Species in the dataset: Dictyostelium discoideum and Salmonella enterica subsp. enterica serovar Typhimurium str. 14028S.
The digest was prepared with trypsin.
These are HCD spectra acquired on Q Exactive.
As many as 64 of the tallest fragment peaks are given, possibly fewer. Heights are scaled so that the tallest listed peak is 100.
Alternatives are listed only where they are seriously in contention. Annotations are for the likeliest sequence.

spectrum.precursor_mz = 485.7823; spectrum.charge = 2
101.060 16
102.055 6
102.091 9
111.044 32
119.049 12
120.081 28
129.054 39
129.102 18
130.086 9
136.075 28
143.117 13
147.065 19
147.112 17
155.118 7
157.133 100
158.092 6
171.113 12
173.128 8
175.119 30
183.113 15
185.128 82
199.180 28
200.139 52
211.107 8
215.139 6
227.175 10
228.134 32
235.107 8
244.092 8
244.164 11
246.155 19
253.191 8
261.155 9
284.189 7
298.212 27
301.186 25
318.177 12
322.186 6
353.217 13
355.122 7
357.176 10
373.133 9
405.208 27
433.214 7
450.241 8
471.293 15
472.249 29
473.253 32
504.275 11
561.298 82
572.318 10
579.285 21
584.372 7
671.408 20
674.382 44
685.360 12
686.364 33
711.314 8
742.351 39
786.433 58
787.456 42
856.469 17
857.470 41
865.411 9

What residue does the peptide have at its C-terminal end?
Residue: lysine (K).

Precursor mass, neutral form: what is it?
That works out to 969.550 Da: (m/z − 1.00728) × 2.

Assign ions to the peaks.
147.112 -> y1 +K | 244.164 -> y2 +P | 301.186 -> y3 +G | 471.293 -> y5 +GI | 584.372 -> y6 +L | 671.408 -> y7 +S | 786.433 -> y8 +D | 857.470 -> y9 +A | 185.128 -> b2 +LA | 129.102 -> y1-H2O | 130.086 -> y1-NH3 | 157.133 -> a2 | 228.134 -> int GIG

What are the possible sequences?
- LADSLGIGPK 0.99

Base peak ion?
Peak m/z 157.133 -> a2: the first 2 residues (LA), charge 1+, minus CO.

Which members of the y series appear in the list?
y1, y2, y3, y5, y6, y7, y8 and y9.

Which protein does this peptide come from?
Phospholipid/glycerol acyltransferase domain-containing protein (DDB_G0288863, Q54IG1, Dictyostelium discoideum), residues 201 to 210.

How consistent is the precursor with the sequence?
Expected m/z 485.7820; deviation +0.6 ppm.